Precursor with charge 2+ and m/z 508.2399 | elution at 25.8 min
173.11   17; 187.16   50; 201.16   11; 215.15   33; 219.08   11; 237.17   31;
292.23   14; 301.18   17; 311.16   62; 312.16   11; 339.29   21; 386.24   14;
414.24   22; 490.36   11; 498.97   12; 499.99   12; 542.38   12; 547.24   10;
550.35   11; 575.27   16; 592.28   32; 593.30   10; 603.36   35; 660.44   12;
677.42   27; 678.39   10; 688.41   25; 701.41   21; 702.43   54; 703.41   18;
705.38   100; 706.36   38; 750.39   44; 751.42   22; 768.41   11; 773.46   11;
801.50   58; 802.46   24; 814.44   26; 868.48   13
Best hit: YKGENIYE
Reliability: highly likely, 95%
Modified residues: none | Intensity explained: 31% | Backbone bonds with an ion: 4 of 7 | Measured neutral mass: 1014.465 Da | Stretches of unproven order: Y1-K2, G3-N5
Explained peaks: 311.16 = y2, 292.23 = b2, 592.28 = b5, 705.38 = b6, 868.48 = b7, 575.27 = b5-NH3, 688.41 = b6-NH3, 593.30 = b5 iso1, 706.36 = b6 iso1

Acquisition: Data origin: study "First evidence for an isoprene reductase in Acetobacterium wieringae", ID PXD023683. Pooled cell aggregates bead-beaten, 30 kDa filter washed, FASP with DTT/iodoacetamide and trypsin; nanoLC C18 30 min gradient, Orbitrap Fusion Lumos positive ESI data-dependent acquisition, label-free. The sample: organism: enrichment culture (Acetobacterium wieringae and Comamonas sp.); material: cells; medium: H2/bicarbonate minimal medium; treatment: isoprene; time: 10 days. Digested with trypsin. Recorded with HCD fragmentation (instrument: Orbitrap Fusion Lumos). Expect fragment mass errors of up to 0.5 m/z.